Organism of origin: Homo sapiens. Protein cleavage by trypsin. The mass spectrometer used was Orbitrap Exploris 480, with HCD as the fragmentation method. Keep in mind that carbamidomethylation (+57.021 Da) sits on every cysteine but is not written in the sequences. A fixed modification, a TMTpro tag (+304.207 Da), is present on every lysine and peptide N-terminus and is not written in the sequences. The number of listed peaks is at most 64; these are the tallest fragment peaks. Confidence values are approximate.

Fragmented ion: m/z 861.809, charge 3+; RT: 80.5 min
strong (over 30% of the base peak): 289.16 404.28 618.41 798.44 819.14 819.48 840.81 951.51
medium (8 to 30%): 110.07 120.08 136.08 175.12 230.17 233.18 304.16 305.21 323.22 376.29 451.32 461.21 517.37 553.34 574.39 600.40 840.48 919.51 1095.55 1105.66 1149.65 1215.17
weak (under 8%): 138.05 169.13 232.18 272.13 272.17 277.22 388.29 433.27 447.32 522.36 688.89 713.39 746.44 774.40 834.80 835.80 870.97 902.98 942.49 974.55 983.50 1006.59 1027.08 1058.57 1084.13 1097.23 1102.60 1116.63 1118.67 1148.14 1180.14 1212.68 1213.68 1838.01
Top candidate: VLTPPM[+15.9949]GTVM[+15.9949]DVLKGDNR
Match confidence: highly likely, 90%
Modified residues: oxidation on M6 and oxidation on M10
Molecular formula: C99[13C]14H193N25[15N]4O34S2
Theoretical neutral mass: 2582.4057 Da
Intensity explained: 44%
Backbone bonds with an ion: 8 of 17
Protein match: Transforming growth factor-beta-induced protein ig-h3 (TGFBI, Q15582)
Species: Homo sapiens
Observed mass: 2582.405 Da
Fragment assignments:
175.12  y1
289.16  y2
461.21  y4
1006.59  y6
1105.66  y7
553.34  y7²⁺
983.50  y15²⁺
404.28  b1
517.37  b2
618.41  b3
1148.14  b16²⁺
272.13  y2-NH3
951.51  y15-CH4SO²⁺
600.40  b3-H2O
376.29  a1
840.48  p-CH4SO³⁺
305.21  whole tag
840.81  p-CH4SO³⁺ isotope